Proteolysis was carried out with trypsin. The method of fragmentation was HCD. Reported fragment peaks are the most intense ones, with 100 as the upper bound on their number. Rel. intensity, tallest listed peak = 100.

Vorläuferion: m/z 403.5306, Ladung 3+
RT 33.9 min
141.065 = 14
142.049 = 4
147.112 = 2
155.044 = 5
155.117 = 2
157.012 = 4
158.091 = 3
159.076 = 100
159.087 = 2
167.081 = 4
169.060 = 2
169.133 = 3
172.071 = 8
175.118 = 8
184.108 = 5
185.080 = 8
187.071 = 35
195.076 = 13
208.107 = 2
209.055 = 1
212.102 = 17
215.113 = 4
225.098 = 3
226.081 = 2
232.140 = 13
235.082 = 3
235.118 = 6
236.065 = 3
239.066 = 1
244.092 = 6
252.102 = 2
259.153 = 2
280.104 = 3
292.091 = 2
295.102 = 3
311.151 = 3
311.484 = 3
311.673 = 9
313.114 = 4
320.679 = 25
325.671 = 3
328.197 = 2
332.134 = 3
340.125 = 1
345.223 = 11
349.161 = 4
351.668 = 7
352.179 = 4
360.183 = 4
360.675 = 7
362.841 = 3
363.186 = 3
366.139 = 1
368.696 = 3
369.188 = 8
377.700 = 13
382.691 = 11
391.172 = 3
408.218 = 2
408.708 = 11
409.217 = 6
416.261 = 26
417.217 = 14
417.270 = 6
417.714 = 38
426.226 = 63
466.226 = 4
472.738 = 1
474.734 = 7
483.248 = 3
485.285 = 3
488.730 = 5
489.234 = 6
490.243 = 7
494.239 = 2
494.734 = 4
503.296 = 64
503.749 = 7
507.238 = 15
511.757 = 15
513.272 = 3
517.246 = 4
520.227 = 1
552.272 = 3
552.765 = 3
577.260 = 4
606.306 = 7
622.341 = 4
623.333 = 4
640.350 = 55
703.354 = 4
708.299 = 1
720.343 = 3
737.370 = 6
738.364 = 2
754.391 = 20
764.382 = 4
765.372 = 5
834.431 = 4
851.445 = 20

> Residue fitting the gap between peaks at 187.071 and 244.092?
Measured gap 57.021 versus residue mass 57.021: a match to glycine (G).

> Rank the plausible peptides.
DAGNPNHSAIGR [confident, 99%]

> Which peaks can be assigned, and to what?
y1: 175.118
y2: 232.140
y3: 345.223
y4: 416.261
y5: 503.296
y6: 640.350
y6++: 320.679
y7: 754.391
y7++: 377.700
y8: 851.445
y8++: 426.226
y9++: 483.248
y10++: 511.757
b2: 187.071
b3: 244.092
y1-NH3: 158.091
y2-NH3: 215.113
y3-NH3: 328.197
y5-H2O: 485.285
y6-H2O: 622.341
y6-H2O++: 311.673
y7-NH3: 737.370
y7-H2O++: 368.696
y7-NH3++: 369.188
y8-H2O++: 417.217
y8-NH3++: 417.714
y9-NH3++: 474.734
b2-H2O: 169.060
b3-H2O: 226.081
b4-H2O: 340.125
a2: 159.076
internal GN: 172.071
internal NP-CO: 184.108
internal NP: 212.102
internal HS: 225.098
internal PNH: 349.161
internal HSAI: 409.217

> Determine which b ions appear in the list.
b2 and b3.